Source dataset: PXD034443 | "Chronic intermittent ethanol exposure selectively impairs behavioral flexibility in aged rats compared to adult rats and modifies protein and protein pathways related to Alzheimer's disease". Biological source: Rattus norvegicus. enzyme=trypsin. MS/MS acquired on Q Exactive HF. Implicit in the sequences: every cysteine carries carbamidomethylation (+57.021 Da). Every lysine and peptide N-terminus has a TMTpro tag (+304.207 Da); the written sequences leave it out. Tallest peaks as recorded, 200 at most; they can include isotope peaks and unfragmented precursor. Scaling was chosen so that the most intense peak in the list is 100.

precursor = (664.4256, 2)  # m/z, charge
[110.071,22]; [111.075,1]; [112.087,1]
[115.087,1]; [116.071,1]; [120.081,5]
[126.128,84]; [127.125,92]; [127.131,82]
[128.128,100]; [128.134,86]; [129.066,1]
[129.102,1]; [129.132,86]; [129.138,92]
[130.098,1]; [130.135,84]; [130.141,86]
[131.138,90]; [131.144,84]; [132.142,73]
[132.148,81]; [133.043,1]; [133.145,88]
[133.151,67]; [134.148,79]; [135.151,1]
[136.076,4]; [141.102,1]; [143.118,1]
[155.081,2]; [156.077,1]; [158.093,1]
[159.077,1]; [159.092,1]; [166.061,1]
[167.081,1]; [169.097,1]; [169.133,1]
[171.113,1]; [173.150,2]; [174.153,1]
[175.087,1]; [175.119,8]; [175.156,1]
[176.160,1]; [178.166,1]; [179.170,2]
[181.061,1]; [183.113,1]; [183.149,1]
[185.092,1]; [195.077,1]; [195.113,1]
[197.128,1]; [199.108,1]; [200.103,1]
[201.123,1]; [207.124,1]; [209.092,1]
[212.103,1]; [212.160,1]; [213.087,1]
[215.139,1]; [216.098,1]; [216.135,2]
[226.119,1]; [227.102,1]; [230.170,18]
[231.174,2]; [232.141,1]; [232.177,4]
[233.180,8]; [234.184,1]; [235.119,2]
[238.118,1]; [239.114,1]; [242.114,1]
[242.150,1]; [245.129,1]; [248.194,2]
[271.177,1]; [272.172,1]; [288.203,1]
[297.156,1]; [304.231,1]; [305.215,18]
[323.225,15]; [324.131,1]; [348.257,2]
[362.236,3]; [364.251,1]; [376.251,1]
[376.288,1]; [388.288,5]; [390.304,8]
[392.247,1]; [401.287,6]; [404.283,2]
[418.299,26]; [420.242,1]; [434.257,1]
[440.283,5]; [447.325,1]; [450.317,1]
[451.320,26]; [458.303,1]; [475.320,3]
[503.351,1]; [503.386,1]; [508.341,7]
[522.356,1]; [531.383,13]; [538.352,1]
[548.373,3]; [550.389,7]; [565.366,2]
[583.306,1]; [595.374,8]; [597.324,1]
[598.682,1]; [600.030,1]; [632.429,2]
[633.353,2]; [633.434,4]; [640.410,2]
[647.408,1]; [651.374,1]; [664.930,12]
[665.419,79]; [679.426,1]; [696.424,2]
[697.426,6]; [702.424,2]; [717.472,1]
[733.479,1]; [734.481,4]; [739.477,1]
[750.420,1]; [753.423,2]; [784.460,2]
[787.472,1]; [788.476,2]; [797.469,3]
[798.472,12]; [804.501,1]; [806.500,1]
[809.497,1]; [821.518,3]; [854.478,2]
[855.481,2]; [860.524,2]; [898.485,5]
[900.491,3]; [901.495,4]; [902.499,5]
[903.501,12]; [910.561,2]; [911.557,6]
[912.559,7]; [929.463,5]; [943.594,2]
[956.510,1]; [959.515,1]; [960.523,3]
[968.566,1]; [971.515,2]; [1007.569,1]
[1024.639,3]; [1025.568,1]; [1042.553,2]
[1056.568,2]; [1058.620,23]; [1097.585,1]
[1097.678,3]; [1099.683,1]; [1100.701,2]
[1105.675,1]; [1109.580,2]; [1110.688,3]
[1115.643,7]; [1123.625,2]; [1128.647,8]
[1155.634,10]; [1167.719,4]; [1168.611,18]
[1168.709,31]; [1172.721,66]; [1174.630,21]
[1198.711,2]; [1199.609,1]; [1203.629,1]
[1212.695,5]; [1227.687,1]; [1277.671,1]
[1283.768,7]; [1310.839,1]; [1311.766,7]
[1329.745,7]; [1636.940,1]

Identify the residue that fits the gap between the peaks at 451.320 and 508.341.
Spacing 57.021 -> glycine (G), residue mass 57.021.

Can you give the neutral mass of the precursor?
It comes to 1326.837 Da, via (m/z − 1.00728) × 2.

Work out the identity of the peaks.
reporter ion 126.128; reporter ion 127.125; reporter ion 127.131; reporter ion 128.128; reporter ion 128.134; reporter ion 129.132; reporter ion 129.138; reporter ion 130.135; reporter ion 130.141; reporter ion 131.138; reporter ion 131.144; reporter ion 132.142; reporter ion 132.148; reporter ion 133.145; reporter ion 133.151; reporter ion 134.148; reporter ion 135.151; whole tag 305.215; a1 390.304; b1 418.299; y1 451.320; a2 503.386; y2 508.341; b2 531.383; y3 595.374; b3 632.429; y4 696.424; b4 733.479; y5 797.469; y6 910.561

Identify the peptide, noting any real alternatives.
1. LLTTSGK (99%)